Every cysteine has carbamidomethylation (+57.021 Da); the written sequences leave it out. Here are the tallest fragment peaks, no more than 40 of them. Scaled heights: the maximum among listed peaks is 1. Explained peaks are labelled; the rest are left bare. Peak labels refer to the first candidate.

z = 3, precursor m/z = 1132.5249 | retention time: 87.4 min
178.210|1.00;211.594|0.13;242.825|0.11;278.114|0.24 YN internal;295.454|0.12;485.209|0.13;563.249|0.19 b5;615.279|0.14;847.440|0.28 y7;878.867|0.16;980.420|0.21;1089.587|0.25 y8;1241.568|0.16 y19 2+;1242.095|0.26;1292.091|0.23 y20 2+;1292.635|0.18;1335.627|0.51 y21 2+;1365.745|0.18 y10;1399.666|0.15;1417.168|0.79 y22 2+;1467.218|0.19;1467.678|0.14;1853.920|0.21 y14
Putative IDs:
- GEYNVYSTFQSHEPEFDYLK[GG]SLEIEEK (90%)
Modified residues: a diglycine remnant of ubiquitin on K20 | Formula: C153H219N35O53 | Theoretical neutral mass: 3394.5517 Da | Matched intensity: 51% | Stretches of unproven order: G1-V5, F9-E13, P14-D17, Y18-L19, S21-K27

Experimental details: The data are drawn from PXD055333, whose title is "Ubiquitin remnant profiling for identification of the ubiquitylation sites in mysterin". Sample source (organism): Homo sapiens. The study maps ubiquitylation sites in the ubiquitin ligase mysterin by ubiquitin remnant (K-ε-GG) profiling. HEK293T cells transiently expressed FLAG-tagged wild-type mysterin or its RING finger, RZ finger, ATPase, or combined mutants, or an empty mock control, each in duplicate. The sample: strain: HEK293T; material: cells; genotype: mysterin RING finger and RZ finger mutant (H4014N/H4509A) overexpression; extract: K-ε-GG ubiquitin remnant peptide enrichment. enzyme=trypsin. Measured on Orbitrap Fusion Lumos (HCD).